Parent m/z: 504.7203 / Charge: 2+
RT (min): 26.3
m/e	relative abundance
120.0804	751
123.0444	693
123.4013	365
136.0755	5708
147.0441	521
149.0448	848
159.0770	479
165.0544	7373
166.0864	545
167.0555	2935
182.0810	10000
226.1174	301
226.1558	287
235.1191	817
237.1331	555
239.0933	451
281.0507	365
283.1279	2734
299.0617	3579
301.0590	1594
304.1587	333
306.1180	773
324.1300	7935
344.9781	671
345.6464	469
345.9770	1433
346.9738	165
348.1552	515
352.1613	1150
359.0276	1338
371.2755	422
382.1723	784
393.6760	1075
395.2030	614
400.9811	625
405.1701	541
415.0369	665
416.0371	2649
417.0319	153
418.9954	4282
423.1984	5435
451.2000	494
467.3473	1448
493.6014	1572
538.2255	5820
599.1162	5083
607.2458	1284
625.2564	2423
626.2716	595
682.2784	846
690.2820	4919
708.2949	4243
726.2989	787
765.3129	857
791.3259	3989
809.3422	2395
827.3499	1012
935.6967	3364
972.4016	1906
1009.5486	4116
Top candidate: DAHVDSTTY
Probability: 99%
Lower-ranked matches: none
Calculated mass: 1007.4196 Da
Explained intensity: 45%
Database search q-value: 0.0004
From protein: Nuclear factor NF-kappa-B p105 subunit (NFKB1, P19838)
Order taken from the database: D1-H3
Interpreted peaks: 182.0810 -> y1, 283.1279 -> y2, 324.1300 -> b3, 423.1984 -> b4, 538.2255 -> b5, 625.2564 -> b6, 726.2989 -> b7, 827.3499 -> b8, 306.1180 -> b3-H2O, 607.2458 -> b6-H2O, 708.2949 -> b7-H2O, 809.3422 -> b8-H2O, 405.1701 -> b8-H2O++, 159.0770 -> a2, 395.2030 -> a4, 237.1331 -> HV internal, 352.1613 -> HVD internal, 136.0755 -> imm. Y

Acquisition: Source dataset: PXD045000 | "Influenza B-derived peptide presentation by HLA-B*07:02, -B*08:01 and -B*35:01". The biological source of the sample is Homo sapiens. Recorded for this sample: strain: C1R.B*35:01; material: B-lymphoblastoid cells; genotype: transfected with HLA-B*35:01; treatment: uninfected; extract: HLA class I peptides immunopurified with W6/32 antibody; fraction: pool 6. Digestion protocol: none (no protease). Instrument used: Q Exactive.